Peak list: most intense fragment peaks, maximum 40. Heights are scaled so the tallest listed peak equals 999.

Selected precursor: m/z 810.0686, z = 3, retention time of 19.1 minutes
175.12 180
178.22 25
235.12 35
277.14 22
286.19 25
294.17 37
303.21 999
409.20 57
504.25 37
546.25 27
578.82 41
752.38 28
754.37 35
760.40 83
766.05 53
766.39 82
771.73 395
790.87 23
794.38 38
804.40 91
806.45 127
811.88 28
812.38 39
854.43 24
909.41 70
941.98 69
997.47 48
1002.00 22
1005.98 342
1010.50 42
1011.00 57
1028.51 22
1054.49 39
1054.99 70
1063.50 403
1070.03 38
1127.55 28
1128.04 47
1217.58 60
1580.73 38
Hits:
#1 DHRHPHEPHEHGRPPPPDKR (confidence 0.90)
PTMs: none
Calculated mass: 2427.1805 Da
Intensity explained: 88%
Bonds covered: 9 of 19
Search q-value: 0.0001
Source protein: Histidine-rich glycoprotein (EGK_11809, G7MJ28)
Species: Macaca mulatta
Residues whose order the peaks leave open: H2-R3, P5-E7, P8-E10, H11-R13
What each peak is:
175.12  y1
303.21  y2
806.45  y7
578.82  y10²⁺
760.40  y13²⁺
941.98  y16²⁺
1010.50  y17²⁺
771.73  y19³⁺
409.20  b3
546.25  b4
909.41  b7
811.88  b13²⁺
1005.98  b17²⁺
1063.50  b18²⁺
1127.55  b19²⁺
286.19  y2-NH3
1002.00  y17-NH3²⁺
997.47  b17-NH3²⁺
1054.49  b18-H2O²⁺
1054.99  b18-NH3²⁺
804.40  parent-NH3³⁺
235.12  internal HP
294.17  internal HR
504.25  internal PPPPD
812.38  b13²⁺+i
1011.00  y17²⁺+i
1128.04  b19²⁺+i

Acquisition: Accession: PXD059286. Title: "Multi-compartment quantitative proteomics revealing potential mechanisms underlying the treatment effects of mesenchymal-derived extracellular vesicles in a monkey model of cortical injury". Species: Macaca mulatta. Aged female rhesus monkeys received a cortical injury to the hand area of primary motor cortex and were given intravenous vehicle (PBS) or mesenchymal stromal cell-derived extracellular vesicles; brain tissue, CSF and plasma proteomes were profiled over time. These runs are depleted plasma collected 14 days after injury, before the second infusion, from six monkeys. Sample conditions: material: depleted plasma; health: cortical injury of primary motor cortex; time: 14 days after injury (before second infusion). The protease here was trypsin. Fragment spectra were generated by HCD and measured on Orbitrap Fusion Lumos.